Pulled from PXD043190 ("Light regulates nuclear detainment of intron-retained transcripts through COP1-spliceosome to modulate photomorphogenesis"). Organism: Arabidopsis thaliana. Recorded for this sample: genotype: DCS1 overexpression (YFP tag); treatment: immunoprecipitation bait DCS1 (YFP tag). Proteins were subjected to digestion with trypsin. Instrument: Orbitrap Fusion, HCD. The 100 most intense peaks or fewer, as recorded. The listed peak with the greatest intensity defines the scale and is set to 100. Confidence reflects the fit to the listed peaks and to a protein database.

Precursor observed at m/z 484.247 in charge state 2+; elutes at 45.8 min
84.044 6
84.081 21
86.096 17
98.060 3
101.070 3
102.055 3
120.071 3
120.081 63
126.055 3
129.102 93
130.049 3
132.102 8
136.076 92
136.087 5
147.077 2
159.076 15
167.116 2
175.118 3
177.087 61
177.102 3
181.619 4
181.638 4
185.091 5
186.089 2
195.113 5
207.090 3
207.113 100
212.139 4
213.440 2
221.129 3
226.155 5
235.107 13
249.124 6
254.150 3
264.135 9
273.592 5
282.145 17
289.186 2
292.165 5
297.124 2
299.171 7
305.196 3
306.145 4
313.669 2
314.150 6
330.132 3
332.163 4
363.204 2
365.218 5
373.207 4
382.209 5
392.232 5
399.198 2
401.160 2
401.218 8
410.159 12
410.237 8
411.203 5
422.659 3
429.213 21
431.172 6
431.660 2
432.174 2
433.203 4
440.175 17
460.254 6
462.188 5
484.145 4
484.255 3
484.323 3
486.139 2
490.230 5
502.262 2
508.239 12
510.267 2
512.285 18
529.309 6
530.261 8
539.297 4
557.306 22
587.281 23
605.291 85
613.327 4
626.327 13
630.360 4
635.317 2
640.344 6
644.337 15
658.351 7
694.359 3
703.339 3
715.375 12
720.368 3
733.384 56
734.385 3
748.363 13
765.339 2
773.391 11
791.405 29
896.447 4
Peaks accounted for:
84.081  imm K-NH3
120.081  imm F
136.076  imm Y
159.076  y2-H2O
167.116  int PP-CO
177.087  y2
185.091  int PS
195.113  int PP
207.113  a2
221.129  int FT-CO
226.155  int KP
235.107  b2
249.124  int FT
264.135  int PPS-H2O
282.145  int PPS
292.165  int YK
306.145  y3-H2O
313.669  b6-H2O++
363.204  b3
410.237  int KPPS
429.213  int PPSF
433.203  int PSFT
460.254  b4
490.230  y5-H2O
508.239  y5
529.309  a5
530.261  int PPSFT
539.297  b5-H2O
557.306  b5
587.281  y6-H2O
605.291  y6
626.327  b6-H2O
644.337  b6
715.375  y7-H2O
733.384  y7
734.385  y7 isotope
773.391  b7-H2O
791.405  b7
896.447  y8
Possible identities:
1. AYKPPSFTG (prob. 99%)
Intensity explained: 68%
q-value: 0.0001
Protein: Ribulose bisphosphate carboxylase small subunit 1A, chloroplastic (RBCS-1A, P10795)
Taxon: Arabidopsis thaliana